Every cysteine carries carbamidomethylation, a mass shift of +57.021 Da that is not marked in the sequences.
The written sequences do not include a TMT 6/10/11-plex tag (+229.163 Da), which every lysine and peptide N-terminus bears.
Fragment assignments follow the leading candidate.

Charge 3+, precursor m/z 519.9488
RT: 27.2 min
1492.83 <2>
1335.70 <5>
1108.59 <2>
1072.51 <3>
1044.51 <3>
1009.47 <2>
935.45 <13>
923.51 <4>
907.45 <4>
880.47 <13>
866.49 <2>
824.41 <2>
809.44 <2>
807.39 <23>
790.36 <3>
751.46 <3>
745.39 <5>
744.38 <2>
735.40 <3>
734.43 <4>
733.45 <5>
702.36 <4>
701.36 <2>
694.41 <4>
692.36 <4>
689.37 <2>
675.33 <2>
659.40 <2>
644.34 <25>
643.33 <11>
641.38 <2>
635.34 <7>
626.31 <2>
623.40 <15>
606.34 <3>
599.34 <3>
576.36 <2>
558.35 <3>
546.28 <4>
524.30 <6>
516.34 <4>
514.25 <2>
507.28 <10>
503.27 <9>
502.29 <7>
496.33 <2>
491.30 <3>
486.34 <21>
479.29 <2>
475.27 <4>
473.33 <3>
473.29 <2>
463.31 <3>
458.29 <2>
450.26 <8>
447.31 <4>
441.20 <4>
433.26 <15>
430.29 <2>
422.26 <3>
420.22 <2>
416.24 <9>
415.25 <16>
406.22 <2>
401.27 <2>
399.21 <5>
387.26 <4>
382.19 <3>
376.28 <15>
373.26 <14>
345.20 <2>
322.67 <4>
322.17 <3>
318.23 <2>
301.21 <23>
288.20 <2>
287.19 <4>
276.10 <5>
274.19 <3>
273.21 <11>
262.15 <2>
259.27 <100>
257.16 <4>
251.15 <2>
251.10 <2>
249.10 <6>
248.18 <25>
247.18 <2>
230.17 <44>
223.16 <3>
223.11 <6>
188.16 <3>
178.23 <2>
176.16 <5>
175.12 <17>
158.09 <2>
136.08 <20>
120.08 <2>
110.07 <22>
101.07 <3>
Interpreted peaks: 175.12: y1; 274.19: y2; 373.26: y3; 486.34: y4; 623.40: y5; 751.46: y6; 866.49: y7; 923.51: y8; 1108.59: y10; 287.19: b1; 450.26: b2; 507.28: b3; 635.34: b4; 692.36: b5; 807.39: b6; 935.45: b7; 1072.51: b8; 158.09: y1-NH3; 257.16: y2-NH3; 734.43: y6-NH3; 546.28: y10-NH3^2; 675.33: b5-NH3; 790.36: b6-NH3; 422.26: a2; 479.29: a3; 907.45: a7; 1044.51: a8; 101.07: imm(Q); 110.07: imm(H); 136.08: imm(Y); 230.17: whole tag
Ranking:
  GYGQGDQHIVVR 0.99
Modified residues: only the fixed ones
Molecular formula: C65[13C]4H109N20[15N]O20
Precursor mass error: -1.1 ppm
Share of listed intensity explained: 38%
Backbone bonds with an ion: 11 of 11
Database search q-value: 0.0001
Source protein: Chaperone protein DnaJ (dnaJ, P17631)
Organism: Bacillus subtilis
Observed mass: 1556.825 Da

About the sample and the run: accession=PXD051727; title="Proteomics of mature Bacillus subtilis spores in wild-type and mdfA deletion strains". Biological source: Bacillus subtilis PY79. Sample details: strain: PY79; material: mature spores; extract: high pH reversed-phase peptide fraction; fraction: 3. Digestion protease: trypsin. Data acquired on Orbitrap Fusion.